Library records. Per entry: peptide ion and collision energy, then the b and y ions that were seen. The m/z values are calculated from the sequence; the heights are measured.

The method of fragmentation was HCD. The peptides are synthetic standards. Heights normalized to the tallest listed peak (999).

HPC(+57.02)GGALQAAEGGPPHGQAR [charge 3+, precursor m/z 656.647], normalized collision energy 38
175.119 174 "y1", 235.119 724 "b2", 246.156 91 "y2", 284.651 233 "y5++", 290.618 59 "b6++", 333.178 241 "y6++", 347.160 278 "b7++", 374.215 55 "y3", 381.704 561 "y7++", 410.215 155 "y8++"
411.190 291 "b8++", 431.236 450 "y4", 438.725 168 "y9++", 446.708 203 "b9++", 503.247 68 "y10++", 509.193 30 "b5", 538.765 32 "y11++", 568.295 297 "y5", 574.284 80 "y12++", 575.259 23 "b12++"
580.230 919 "b6", 665.348 974 "y6", 693.314 573 "b7", 762.401 540 "y7", 819.422 257 "y8", 821.372 268 "b8", 876.443 999 "y9", 892.409 182 "b9", 963.447 69 "b10", 1005.486 523 "y10"
1076.523 375 "y11", 1147.560 290 "y12", 1206.532 34 "b13", 1275.619 63 "y13"

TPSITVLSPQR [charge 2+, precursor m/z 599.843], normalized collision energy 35
175.119 197 "y1", 199.108 201 "b2", 286.140 135 "b3", 303.178 23 "y2", 399.224 65 "b4", 400.230 89 "y3", 487.262 185 "y4", 500.271 24 "b5", 549.319 55 "y10++", 599.340 999 "b6"
600.346 911 "y5", 699.415 186 "y6", 800.462 489 "y7", 913.547 100 "y8", 1000.579 189 "y9"

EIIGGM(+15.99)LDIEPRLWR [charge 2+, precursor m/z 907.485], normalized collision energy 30
175.119 420 "y1", 243.134 325 "b2", 356.218 43 "b3", 361.198 44 "y2", 470.261 52 "b5", 474.282 62 "y3", 485.285 540 "y7++", 617.296 45 "b6", 701.369 40 "y11++", 727.436 999 "y5"
729.880 62 "y12++", 730.380 53 "b7", 786.422 132 "y13++", 842.964 176 "y14++", 845.407 227 "b8", 969.563 665 "y7", 1084.590 65 "y8", 1087.534 62 "b10", 1639.851 43 "b14"

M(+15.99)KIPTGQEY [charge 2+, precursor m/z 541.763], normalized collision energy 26
182.081 617 "y1", 276.138 441 "b2", 294.165 7 "b5++", 311.124 241 "y2", 386.705 260 "b7++", 389.222 999 "b3", 439.182 23 "y3", 451.226 798 "b8++", 486.274 43 "b4", 496.204 92 "y4"
587.322 217 "b5", 597.251 55 "y5", 644.344 131 "b6", 694.304 896 "y6", 772.402 712 "b7", 807.388 272 "y7", 901.445 494 "b8", 935.483 28 "y8"

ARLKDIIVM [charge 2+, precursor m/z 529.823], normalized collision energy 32
150.058 433 "y1", 228.146 61 "b2", 249.127 616 "y2", 292.679 47 "b5++", 341.230 28 "b3", 349.221 407 "b6++", 405.763 281 "b7++", 455.298 141 "b8++", 469.325 125 "b4", 584.352 699 "b5"
697.436 881 "b6", 810.520 999 "b7", 909.588 155 "b8"

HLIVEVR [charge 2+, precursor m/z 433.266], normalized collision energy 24
175.119 189 "y1", 251.150 843 "b2", 274.187 412 "y2", 364.234 131 "b3", 403.230 74 "y3", 502.298 237 "y4", 592.345 233 "b5", 615.382 999 "y5", 728.466 359 "y6"

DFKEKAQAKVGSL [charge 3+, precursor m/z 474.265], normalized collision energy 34
132.102 450 "y1", 219.134 279 "y2", 263.103 106 "b2", 324.671 11 "b5++", 360.190 65 "b6++", 375.224 99 "y4", 391.198 41 "b3", 451.277 195 "y9++", 503.319 169 "y5", 515.798 423 "y10++"
520.240 134 "b4", 573.319 70 "b10++", 574.356 389 "y6", 579.846 999 "y11++", 601.830 66 "b11++", 645.346 44 "b12++", 648.335 33 "b5", 653.380 72 "y12++", 702.414 119 "y7", 719.372 34 "b6"
773.452 171 "y8", 847.431 17 "b7", 901.547 66 "y9", 918.468 33 "b8", 1030.589 39 "y10"